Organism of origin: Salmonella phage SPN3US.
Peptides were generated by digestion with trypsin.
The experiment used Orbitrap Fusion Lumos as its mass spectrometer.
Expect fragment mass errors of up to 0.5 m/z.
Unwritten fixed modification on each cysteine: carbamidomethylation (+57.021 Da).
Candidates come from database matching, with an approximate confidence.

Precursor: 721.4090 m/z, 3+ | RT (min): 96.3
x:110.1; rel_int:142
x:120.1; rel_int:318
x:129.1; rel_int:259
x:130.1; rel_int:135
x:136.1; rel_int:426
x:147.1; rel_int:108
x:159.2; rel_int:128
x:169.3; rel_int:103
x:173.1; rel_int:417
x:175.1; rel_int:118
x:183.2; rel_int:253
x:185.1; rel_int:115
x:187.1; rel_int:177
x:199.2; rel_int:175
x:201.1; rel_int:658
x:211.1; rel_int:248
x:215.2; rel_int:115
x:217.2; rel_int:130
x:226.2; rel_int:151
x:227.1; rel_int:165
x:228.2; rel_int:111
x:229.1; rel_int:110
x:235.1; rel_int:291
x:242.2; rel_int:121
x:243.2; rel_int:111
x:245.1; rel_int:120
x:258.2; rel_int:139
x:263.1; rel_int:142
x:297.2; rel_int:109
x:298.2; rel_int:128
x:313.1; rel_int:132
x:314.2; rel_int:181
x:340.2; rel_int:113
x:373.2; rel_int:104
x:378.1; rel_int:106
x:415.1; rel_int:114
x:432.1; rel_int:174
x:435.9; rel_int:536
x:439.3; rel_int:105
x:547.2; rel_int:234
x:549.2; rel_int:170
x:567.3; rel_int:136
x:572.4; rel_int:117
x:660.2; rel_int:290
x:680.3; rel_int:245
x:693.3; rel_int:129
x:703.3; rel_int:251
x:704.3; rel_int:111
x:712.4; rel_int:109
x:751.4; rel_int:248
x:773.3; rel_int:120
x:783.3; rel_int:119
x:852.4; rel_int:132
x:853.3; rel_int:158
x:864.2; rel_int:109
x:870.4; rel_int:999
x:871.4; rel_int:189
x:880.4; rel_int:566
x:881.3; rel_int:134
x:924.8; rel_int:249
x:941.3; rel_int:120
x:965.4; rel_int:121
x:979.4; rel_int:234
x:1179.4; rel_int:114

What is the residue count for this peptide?
21 amino acid residues.

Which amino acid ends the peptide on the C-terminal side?
Lysine [K].

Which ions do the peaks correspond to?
{"147.1": "y1", "432.1": "y4", "547.2": "y5", "660.2": "y6", "773.3": "y7", "870.4": "y8", "435.9": "y8(2+)", "201.1": "b2", "314.2": "b3", "880.4": "b9", "187.1": "y2-17", "415.1": "y4-17", "853.3": "y8-17", "173.1": "a2", "871.4": "y8 M+1", "881.3": "b9 M+1"}

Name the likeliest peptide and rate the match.
1. SIIPPGTTLLAEVPLLDNNGK - almost certain, 99%

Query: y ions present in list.
y1, y4, y5, y6, y7 and y8.

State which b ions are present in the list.
b2, b3 and b9.

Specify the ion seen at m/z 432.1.
m/z 432.1 represents y4, namely the last 4 residues (NNGK), charge 1+.